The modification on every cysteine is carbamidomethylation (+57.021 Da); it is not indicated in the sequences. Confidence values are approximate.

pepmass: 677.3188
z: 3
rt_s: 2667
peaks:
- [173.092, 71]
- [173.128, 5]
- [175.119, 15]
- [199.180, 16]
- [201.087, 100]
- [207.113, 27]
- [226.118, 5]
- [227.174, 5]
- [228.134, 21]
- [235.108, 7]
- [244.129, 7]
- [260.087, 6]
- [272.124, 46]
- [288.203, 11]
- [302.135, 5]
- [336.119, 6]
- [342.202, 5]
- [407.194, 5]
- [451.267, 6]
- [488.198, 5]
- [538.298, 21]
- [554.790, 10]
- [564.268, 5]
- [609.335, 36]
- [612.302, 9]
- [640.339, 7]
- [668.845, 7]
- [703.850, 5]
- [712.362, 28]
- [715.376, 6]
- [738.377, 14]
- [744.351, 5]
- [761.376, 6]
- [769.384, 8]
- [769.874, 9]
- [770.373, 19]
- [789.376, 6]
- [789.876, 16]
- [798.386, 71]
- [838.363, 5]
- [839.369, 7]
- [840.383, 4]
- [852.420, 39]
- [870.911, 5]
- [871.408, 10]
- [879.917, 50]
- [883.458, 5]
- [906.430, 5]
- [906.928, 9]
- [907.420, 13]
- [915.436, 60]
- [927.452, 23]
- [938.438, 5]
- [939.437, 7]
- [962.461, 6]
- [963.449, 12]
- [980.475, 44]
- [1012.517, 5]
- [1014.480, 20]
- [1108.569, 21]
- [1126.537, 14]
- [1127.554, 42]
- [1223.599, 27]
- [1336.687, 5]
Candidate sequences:
1) AEAYGDSLDKQNEASYLR (very strong)
Mods: none
Formula: C86H132N24O33
Theoretical neutral mass: 2028.9389 Da
Backbone bonds with an ion: 16 of 17
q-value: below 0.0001
From protein: Rab effector MyRIP (MYRIP, Q8NFW9)
Location: 209-226
Organism: Homo sapiens
Precursor neutral mass: 2028.935 Da
Residues the ladder does not order: A1-E2
Fragment annotation: 173.092 -> a2; 175.119 -> y1; 201.087 -> b2; 207.113 -> internal AY-CO; 235.108 -> internal AY; 244.129 -> a3; 260.087 -> internal GDS; 272.124 -> b3; 288.203 -> y2; 336.119 -> internal YGD; 451.267 -> y3; 538.298 -> y4; 554.790 -> y9 2+; 609.335 -> y5; 612.302 -> y10 2+; 668.845 -> y11 2+; 703.850 -> y12-NH3 2+; 712.362 -> y12 2+; 738.377 -> y6; 769.874 -> y13 2+; 789.376 -> y14-H2O 2+; 789.876 -> y14-NH3 2+; 798.386 -> y14 2+; 852.420 -> y7; 870.911 -> y15-H2O 2+; 871.408 -> y15-NH3 2+; 879.917 -> y15 2+; 906.430 -> y16-H2O 2+; 906.928 -> y16-NH3 2+; 915.436 -> y16 2+; 962.461 -> y8-H2O; 963.449 -> y8-NH3; 980.475 -> y8; 1108.569 -> y9; 1223.599 -> y10; 1336.687 -> y11
Likely interfering peptide: ILDEIEEHNIK, charge 2, m/z 676.85; its peaks: 227.174 -> b2; 342.202 -> b3; 640.339 -> y5; 769.384 -> y6; 1126.537 -> y9

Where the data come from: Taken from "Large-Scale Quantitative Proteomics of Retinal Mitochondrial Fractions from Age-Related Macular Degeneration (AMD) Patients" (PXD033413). Sample organism: Homo sapiens. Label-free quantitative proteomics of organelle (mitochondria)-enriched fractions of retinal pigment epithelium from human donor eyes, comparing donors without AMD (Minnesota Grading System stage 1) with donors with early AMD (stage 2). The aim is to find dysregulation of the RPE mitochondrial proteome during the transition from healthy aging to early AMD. Sample conditions: material: retinal pigment epithelium, organelle-enriched fraction; clinical group: early AMD (Minnesota Grading System stage 2). The proteins underwent trypsin digestion. Mass spectrometer: Orbitrap Fusion Lumos.